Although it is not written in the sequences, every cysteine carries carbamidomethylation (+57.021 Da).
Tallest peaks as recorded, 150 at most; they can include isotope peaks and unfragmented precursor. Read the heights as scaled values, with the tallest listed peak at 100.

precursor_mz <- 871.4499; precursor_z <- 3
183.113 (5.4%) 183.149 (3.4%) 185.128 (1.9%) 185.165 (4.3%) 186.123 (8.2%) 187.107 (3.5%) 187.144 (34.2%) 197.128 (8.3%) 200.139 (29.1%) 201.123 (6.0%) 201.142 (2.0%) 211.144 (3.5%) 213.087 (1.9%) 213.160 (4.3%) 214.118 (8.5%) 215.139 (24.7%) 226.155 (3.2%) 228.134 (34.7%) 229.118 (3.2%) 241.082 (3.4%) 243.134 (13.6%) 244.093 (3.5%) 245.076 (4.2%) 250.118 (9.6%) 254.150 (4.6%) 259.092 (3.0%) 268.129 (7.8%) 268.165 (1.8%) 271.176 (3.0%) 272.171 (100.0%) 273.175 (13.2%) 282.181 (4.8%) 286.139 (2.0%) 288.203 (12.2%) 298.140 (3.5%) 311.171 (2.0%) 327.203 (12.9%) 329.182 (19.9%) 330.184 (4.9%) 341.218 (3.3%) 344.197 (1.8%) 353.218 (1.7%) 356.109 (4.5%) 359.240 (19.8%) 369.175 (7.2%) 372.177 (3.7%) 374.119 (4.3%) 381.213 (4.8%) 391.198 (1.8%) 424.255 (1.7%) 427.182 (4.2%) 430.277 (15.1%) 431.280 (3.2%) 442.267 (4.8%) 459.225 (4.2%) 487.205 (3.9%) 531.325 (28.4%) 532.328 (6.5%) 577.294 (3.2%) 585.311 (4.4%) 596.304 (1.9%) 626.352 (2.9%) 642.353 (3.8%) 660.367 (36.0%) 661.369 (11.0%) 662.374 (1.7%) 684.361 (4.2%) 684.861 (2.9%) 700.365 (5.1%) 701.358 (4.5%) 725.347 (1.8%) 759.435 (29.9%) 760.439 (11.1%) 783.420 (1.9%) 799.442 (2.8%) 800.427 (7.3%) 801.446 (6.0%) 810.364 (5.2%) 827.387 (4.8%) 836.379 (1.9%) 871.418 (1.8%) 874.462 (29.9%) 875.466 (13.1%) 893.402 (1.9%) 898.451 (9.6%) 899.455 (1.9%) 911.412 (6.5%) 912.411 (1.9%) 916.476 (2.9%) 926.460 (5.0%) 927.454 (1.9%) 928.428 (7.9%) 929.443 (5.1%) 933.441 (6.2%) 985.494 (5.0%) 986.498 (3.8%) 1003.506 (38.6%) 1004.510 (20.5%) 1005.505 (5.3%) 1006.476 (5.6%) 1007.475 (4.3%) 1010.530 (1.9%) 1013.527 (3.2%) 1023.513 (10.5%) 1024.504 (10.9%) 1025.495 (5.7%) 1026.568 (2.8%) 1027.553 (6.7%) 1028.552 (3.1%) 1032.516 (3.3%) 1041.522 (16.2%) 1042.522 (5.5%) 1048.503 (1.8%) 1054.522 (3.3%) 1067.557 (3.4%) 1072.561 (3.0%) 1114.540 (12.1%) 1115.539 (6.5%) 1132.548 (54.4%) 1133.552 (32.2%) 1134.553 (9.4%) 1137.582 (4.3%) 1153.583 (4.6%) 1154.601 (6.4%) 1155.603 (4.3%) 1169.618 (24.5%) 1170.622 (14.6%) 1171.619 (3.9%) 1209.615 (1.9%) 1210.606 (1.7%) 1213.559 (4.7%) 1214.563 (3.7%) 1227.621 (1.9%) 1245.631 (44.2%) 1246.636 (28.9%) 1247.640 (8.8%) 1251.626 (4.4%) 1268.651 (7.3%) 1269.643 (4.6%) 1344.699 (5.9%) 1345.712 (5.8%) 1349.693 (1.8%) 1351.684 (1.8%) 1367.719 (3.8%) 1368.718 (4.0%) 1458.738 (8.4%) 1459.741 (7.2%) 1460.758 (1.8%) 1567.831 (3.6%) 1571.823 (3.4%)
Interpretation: TINLGNEEGIINVLEEDVETAALR
Posterior probability: 99%
Modified residues: none
Chemical formula: C111H186N30O42
Share of listed intensity explained: 69%
Bond coverage: 17 of 23
Protein: DNA topoisomerase 1 (topA, B6EJI6)
Species: Aliivibrio salmonicida
Order not fixed by the main ion series: T1-I2, G5-G9, L23-R24
Assignments: 1132.548 y_10, 1245.631 y_11, 1003.506 y_9, 660.367 y_6, 228.134 internal IN, 187.144 a_2, 1133.552 y_10 iso1, 759.435 y_7, 874.462 y_8, 200.139 internal IN-CO, 1246.636 y_11 iso1, 531.325 y_5, 215.139 b_2, 1004.510 y_9 iso1, 329.182 b_3, 359.240 y_3, 1041.522 b_10, 430.277 y_4, 243.134 internal LE, 875.466 y_8 iso1, 327.203 internal INV, 288.203 y_2, 1114.540 y_10-H2O, 760.439 y_7 iso1, 661.369 y_6 iso1, 1024.504 b_10-NH3, 1023.513 b_10-H2O, 1134.553 y_10 iso2, 1247.640 y_11 iso2, 214.118 internal NV, 1458.738 y_13, 197.128 b_2-H2O, 186.123 internal NV-CO, 928.428 b_9, 1268.651 b_12, 1459.741 y_13 iso1, 1115.539 y_10-H2O iso1, 911.412 b_9-NH3, 532.328 y_5 iso1, 1154.601 b_11, 201.123 internal VE-CO, 1344.699 y_12, 1345.712 y_12 iso1, 1042.522 b_10 iso1, 1005.505 y_9 iso2, 985.494 y_9-H2O, 330.184 b_3 iso1, 442.267 b_4, 356.109 internal EED-H2O, 1251.626 b_12-NH3, 185.165 internal VL-CO, 1137.582 b_11-NH3, 1155.603 b_11 iso1, 213.160 internal VL, 374.119 internal EED, 245.076 internal ED, 1368.718 b_13 iso1, 487.205 internal LEED, 1367.719 b_13, 642.353 y_6-H2O, 986.498 y_9-H2O iso1, 372.177 internal LEE, 244.093 internal NE, 1571.823 y_14, 241.082 internal EE-H2O, 341.218 internal INL, 431.280 y_4 iso1, 229.118 internal VE, 1013.527 a_10, 259.092 internal EE, 271.176 y_2-NH3, 311.171 b_3-H2O, 201.142 internal IN-CO iso1, 1227.621 y_11-H2O, 185.128 internal AL, 912.411 b_9-NH3 iso1, 596.304 b_6-NH3, 1349.693 b_13-H2O, 725.347 b_7-NH3, 662.374 y_6 iso2, 424.255 b_4-H2O

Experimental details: Sample organism: Aliivibrio salmonicida LFI1238. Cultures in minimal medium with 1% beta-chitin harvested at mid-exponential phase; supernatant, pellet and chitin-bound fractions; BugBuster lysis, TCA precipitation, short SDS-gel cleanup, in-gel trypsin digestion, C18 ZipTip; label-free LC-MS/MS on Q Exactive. The sample: strain: LFI1238; medium: minimal medium with 1% beta-chitin as sole carbon source; time: mid-exponential phase. The enzyme used for digestion was trypsin. Data were collected with HCD fragmentation on Q Exactive.